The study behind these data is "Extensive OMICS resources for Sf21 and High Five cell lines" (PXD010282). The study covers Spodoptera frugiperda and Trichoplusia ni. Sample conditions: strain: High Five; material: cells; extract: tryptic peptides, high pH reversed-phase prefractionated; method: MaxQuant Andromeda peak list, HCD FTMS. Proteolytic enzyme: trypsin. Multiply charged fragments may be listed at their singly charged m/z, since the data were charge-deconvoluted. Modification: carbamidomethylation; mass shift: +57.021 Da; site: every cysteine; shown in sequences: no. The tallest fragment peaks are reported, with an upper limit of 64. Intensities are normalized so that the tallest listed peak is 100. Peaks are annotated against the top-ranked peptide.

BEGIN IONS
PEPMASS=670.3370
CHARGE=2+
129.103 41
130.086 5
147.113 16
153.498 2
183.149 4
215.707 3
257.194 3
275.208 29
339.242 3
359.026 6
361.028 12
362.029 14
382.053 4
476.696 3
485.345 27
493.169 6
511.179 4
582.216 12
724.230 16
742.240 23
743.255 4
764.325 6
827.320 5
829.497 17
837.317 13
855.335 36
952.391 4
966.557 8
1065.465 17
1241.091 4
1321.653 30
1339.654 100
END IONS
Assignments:
y1 +K: 147.113
y2 +K: 275.208
y4 +PI: 485.345
y7 +ACI: 829.497
y8 +H: 966.557
b4: 511.179
b5 +A: 582.216
b6 +C: 742.240
b7 +I: 855.335
b8 +P: 952.391
b8 2+: 476.696
b9 +I: 1065.465
y1-H2O: 129.103
y1-NH3: 130.086
b4-H2O: 493.169
b6-H2O: 724.230
b7-H2O: 837.317
internal PIK: 339.242
Best candidate: EEDHACIPIKK [99%]
Chemical formula: C57H94N16O19S | Calculated mass: 1338.6602 Da | Precursor error: -0.6 ppm | Share of listed intensity explained: 59% | Neutral mass: 1338.659 Da